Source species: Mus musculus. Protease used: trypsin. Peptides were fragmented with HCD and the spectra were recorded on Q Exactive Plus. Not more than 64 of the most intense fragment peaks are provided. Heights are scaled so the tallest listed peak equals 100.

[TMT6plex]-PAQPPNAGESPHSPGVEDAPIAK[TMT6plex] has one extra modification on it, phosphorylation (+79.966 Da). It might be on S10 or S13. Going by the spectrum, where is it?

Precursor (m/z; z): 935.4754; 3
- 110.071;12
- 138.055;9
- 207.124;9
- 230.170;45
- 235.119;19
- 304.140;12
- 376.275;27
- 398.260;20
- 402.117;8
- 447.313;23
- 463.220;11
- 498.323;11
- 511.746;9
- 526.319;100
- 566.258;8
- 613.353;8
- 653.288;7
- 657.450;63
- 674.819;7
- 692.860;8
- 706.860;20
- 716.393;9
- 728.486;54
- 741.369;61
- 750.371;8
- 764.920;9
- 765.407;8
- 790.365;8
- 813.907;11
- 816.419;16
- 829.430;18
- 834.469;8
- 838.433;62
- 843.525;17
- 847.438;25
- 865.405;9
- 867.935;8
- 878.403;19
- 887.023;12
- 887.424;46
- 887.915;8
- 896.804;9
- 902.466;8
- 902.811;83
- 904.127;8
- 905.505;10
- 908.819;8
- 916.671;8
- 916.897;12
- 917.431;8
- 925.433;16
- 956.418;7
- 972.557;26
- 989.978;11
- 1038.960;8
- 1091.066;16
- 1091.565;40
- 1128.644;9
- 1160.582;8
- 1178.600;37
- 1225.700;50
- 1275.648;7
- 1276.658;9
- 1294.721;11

The site of modification is S13; the peptide is [TMT6plex]-PAQPPNAGESPHS[Phospho]PGVEDAPIAK[TMT6plex]. The ions b12^2 at 706.860, y13^2 at 813.907 and b10 at 1178.600 fit S13 and not S10.

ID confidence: 99%
Fragment annotation:
imm. H 110.071
int(PH-CO) 207.124
tag ion 230.170
int(PH) 235.119
y1 376.275
b2 398.260
int(PHS[Phospho]) 402.117
y2 447.313
a3 498.323
b3 526.319
int(PPNAGE) 566.258
y10^2 613.353
y4 657.450
b12^2 706.860
y12-H3PO4^2 716.393
y5 728.486
b13-H3PO4^2 741.369
y13-H3PO4^2 764.920
b13^2 790.365
y13^2 813.907
b6 834.469
b16-H3PO4^2 867.935
parent-H3PO4^3 902.811
b7 905.505
y7 972.557
b18-H3PO4^2 989.978
b18^2 1038.960
y20-H3PO4^2 1091.066
b9 1091.565
y9 1128.644
b10-H2O 1160.582
b10 1178.600
y10 1225.700
b11 1275.648
b11 iso1 1276.658
y11-H3PO4 1294.721